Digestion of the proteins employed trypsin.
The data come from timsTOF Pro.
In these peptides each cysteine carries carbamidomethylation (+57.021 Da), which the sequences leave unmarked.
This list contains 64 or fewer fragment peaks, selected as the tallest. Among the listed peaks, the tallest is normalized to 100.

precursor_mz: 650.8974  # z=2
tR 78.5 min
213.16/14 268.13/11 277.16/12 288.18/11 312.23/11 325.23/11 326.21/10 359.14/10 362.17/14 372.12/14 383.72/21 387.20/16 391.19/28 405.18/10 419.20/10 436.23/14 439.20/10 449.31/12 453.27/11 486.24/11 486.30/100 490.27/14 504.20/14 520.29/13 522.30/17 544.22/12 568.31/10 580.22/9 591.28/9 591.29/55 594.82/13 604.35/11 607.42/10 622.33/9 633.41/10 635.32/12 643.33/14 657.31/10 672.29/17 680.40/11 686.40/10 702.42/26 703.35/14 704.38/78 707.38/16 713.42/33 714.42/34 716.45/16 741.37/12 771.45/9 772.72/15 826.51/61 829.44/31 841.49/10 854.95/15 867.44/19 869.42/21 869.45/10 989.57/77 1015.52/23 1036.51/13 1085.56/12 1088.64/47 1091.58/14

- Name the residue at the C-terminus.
  Lysine, i.e. K.

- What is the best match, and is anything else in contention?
  VLVYLNIPELK
Reliability: high

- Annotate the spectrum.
  486.30 is y4, 989.57 is y8, 826.51 is y7, 1088.64 is y9, 713.42 is y6, 702.42 is b6, 213.16 is b2, 312.23 is b3, 453.27 is int IPEL
Probably mixed in: VDAFYIGDMLR, 2+, precursor 650.32. Ions: 591.29 is y5, 704.38 is y6, 867.44 is y7, 1085.56 is y9